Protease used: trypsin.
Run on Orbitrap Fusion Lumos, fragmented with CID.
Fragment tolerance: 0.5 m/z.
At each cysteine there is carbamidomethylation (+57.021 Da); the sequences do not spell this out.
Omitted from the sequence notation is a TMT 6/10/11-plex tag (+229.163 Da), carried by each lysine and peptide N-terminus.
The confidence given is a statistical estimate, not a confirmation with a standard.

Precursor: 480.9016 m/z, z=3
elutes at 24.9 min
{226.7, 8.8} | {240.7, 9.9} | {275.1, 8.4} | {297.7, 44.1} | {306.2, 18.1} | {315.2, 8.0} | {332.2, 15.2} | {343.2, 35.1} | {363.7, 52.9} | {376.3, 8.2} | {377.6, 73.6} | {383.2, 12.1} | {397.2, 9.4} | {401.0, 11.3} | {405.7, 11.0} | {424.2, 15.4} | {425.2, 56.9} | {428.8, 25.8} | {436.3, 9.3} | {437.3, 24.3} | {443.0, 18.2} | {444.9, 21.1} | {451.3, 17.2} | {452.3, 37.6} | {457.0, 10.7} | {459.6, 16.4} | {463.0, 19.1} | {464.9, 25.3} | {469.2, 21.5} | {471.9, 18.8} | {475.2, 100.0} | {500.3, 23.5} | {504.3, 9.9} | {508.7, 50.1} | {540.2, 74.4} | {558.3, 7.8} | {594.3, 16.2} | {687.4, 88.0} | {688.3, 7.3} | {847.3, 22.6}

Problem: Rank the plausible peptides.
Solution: LHNCFDYSR
How sure: very strong

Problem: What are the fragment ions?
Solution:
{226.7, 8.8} unknown | {240.7, 9.9} b2²⁺ | {275.1, 8.4} unknown | {297.7, 44.1} b3²⁺ | {306.2, 18.1} unknown | {315.2, 8.0} a1 | {332.2, 15.2} unknown | {343.2, 35.1} b1 | {363.7, 52.9} unknown | {376.3, 8.2} unknown | {377.6, 73.6} b4²⁺ | {383.2, 12.1} unknown | {397.2, 9.4} unknown | {401.0, 11.3} unknown | {405.7, 11.0} unknown | {424.2, 15.4} y6²⁺ | {425.2, 56.9} y3 | {428.8, 25.8} unknown | {436.3, 9.3} unknown | {437.3, 24.3} unknown | {443.0, 18.2} unknown | {444.9, 21.1} unknown | {451.3, 17.2} b5²⁺ | {452.3, 37.6} a2 | {457.0, 10.7} unknown | {459.6, 16.4} unknown | {463.0, 19.1} unknown | {464.9, 25.3} unknown | {469.2, 21.5} unknown | {471.9, 18.8} unknown | {475.2, 100.0} precursor-H2O³⁺ | {500.3, 23.5} unknown | {504.3, 9.9} unknown | {508.7, 50.1} b6²⁺ | {540.2, 74.4} y4 | {558.3, 7.8} unknown | {594.3, 16.2} b3 | {687.4, 88.0} y5 | {688.3, 7.3} y5 iso1 | {847.3, 22.6} y6

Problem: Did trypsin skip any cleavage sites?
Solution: No site was missed.